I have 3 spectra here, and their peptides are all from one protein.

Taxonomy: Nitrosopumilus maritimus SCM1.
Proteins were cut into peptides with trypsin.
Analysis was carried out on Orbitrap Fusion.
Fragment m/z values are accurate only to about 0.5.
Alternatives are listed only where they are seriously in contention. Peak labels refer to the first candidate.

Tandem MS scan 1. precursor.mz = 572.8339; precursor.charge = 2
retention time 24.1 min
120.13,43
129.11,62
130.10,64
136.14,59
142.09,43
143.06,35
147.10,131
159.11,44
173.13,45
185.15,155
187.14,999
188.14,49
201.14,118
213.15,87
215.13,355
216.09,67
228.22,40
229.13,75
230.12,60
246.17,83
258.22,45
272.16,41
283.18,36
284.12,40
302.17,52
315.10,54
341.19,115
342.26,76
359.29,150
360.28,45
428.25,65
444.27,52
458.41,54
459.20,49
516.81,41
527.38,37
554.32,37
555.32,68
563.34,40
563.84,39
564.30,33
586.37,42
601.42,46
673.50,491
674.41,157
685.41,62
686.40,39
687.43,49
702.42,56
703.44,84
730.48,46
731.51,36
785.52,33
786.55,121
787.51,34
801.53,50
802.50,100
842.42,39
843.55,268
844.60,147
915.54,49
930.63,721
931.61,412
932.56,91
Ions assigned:
147.10 y1
246.17 y2
458.41 y4
586.37 y5
673.50 y6
786.55 y7
843.55 y8
930.63 y9
215.13 b2
302.17 b3
687.43 b7
129.11 y1-18
130.10 y1-17
228.22 y2-18
284.12 b3-18
341.19 b4-18
187.14 a2
444.27 a5
359.29 y3 or b4
674.41 y6 13C
787.51 y7 13C
844.60 y8 13C
931.61 y9 13C
Proposed sequence: DVSGISQVIVK, 99%

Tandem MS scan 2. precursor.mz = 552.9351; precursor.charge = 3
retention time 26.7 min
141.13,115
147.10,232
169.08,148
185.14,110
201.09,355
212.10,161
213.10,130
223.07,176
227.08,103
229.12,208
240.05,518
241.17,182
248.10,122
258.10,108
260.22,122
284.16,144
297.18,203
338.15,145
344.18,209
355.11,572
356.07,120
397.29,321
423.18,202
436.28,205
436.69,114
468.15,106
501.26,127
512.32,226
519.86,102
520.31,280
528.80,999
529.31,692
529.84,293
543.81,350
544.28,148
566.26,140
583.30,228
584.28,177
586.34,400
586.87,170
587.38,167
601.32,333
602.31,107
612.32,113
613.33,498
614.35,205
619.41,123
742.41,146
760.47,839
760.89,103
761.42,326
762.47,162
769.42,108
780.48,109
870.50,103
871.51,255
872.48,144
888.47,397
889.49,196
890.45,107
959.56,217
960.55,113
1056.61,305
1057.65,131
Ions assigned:
147.10 y1
260.22 y2
397.29 y3
512.32 y4
613.33 y5
760.47 y6
888.47 y7
297.18 y7^3
959.56 y8
1056.61 y9
528.80 y9^2
586.34 y10^2
258.10 b2
601.32 b5
769.42 b7
742.41 y6-18
870.50 y7-18
871.51 y7-17
583.30 b5-18
602.31 b5 13C
614.35 y5 13C
872.48 y7-17 13C
889.49 y7 13C
960.55 y8 13C
1057.65 y9 13C
Proposed sequence: EQDLDPAQFTDHLK, 99%

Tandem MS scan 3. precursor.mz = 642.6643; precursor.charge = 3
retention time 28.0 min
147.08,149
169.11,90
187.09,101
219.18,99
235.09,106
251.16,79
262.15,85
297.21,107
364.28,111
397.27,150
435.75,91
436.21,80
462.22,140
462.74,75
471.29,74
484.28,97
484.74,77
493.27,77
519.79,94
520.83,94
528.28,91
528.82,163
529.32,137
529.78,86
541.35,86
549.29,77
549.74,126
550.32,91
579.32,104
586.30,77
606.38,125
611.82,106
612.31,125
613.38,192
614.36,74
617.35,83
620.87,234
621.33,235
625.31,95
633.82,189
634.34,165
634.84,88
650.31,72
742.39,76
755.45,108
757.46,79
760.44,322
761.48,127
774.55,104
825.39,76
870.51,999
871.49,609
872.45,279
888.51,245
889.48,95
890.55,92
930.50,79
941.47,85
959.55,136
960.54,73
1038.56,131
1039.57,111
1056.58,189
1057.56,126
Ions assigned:
147.08 y1
397.27 y3
613.38 y5
760.44 y6
888.51 y7
959.55 y8
1056.58 y9
528.82 y9^2
586.30 y10^2
755.45 b6
870.51 b7
435.75 b7^2
484.28 b8^2
1038.56 b9
742.39 y6-18
941.47 y8-18
471.29 y8-18^2
625.31 b5-17
519.79 b9^2 or y9-18^2
761.48 y6 13C
871.49 b7 13C
889.48 y7 13C
960.54 y8 13C
1039.57 b9 13C
1057.56 y9 13C
Proposed sequence: LREQDLDPAQFTDHLK, 99%

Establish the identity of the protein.
Aspartate--tRNA ligase (aspS, A9A4I4).

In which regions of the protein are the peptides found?
DVSGISQVIVK (43-53), LREQDLDPAQFTDHLK (369-384), EQDLDPAQFTDHLK (371-384).

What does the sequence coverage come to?
6% (27 of 428 residues).